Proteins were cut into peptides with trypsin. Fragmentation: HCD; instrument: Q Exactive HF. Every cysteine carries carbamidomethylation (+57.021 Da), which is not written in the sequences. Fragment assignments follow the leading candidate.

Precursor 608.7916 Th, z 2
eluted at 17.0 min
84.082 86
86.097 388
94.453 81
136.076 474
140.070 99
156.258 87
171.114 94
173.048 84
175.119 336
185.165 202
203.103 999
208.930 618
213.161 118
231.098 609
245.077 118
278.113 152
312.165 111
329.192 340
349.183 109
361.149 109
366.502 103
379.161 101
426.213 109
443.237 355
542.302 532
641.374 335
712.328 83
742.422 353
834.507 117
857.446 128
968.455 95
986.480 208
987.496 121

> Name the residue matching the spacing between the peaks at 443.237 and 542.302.
A residue mass of 99.068, that of valine (V), matches the observed gap of 99.065.

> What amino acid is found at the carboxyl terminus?
Residue: arginine (R).

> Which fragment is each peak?
203.103 -> a_2 | 231.098 -> b_2 | 542.302 -> y_5 | 443.237 -> y_4 | 742.422 -> y_7 | 329.192 -> y_3 | 175.119 -> y_1 | 641.374 -> y_6 | 986.480 -> y_9 | 857.446 -> y_8 | 245.077 -> internal-ED | 312.165 -> y_3-NH3 | 426.213 -> y_4-NH3

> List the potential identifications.
TEEDTVVNPGR, 0.99

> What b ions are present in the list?
b2.

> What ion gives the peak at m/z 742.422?
Peak at m/z 742.422, assigned y_7: the last 7 residues (TVVNPGR), charge 1+.